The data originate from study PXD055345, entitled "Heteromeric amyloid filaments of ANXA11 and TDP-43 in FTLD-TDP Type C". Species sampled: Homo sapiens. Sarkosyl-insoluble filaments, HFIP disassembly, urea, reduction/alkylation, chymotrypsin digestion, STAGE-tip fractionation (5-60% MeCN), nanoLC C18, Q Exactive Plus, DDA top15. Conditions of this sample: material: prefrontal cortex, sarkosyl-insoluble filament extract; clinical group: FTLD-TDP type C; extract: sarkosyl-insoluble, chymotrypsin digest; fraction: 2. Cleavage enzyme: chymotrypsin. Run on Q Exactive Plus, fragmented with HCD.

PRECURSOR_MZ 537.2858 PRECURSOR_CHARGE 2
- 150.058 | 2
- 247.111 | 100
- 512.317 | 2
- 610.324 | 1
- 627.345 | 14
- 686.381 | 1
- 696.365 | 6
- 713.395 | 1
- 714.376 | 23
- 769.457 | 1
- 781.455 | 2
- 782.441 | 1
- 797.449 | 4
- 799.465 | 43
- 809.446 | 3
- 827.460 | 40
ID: RELLDSLPM (confident)
Mods: none | Formula: C46H80N12O15S | Calculated monoisotopic mass: 1072.5587 Da | Protein: Ganglioside-induced differentiation-associated protein 1 (GDAP1, Q8TB36) | Protein positions: 125-133 | Species: Homo sapiens | Neutral mass: 1072.557 Da | Order not shown by the fragments: R1-L4
Annotated peaks: y2 = 247.111; a7 = 799.465; b7 = 827.460; b6 = 714.376; b5 = 627.345; b6-H2O = 696.365; b7-H2O = 809.446; y1 = 150.058; b4 = 512.317; a6 = 686.381